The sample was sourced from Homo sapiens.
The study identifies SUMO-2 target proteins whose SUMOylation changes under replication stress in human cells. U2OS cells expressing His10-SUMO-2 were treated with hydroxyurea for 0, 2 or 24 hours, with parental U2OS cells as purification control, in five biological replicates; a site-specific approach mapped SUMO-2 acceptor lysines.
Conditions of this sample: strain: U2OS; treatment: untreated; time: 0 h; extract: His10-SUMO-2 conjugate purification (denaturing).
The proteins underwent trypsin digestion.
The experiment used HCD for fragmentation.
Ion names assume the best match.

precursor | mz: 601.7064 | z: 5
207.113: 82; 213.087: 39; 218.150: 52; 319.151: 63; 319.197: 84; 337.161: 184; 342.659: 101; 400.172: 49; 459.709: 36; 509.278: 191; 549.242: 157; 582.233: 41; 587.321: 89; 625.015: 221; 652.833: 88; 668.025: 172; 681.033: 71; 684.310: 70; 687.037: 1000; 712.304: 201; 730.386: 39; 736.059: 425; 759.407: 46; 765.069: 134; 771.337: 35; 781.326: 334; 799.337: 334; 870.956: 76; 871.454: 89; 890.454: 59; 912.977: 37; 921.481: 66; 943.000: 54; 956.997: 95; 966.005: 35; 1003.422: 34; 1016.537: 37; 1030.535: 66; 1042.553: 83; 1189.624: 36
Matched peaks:
mz,ion
218.150,y2 +AK
319.197,y3 +T
509.278,y8^2
652.833,y11^2 +GTE
587.321,y15^3
625.015,y16^3 +L
668.025,y17^3 +E
687.037,y18^3 +G
736.059,y19^3 +F
765.069,y20^3 +S
337.161,b3 +AQH
549.242,b5 +PD
712.304,b6 +Y
799.337,b7 +S
400.172,b7^2
1003.422,b9 +FG
319.151,b3-18
781.326,b7-18
684.310,a6
771.337,a7
213.087,int(PD)
Candidate: AQHPDYSFGELSRLVGTEWRNLETAK [fairly confident, 90%]
PTMs: none; Calculated mass: 3003.4839 Da; Backbone bonds with an ion: 12 of 25; Source protein: Protein polybromo-1 (PBRM1, Q86U86); Location: 1399-1424; Measured neutral mass: 3003.496 Da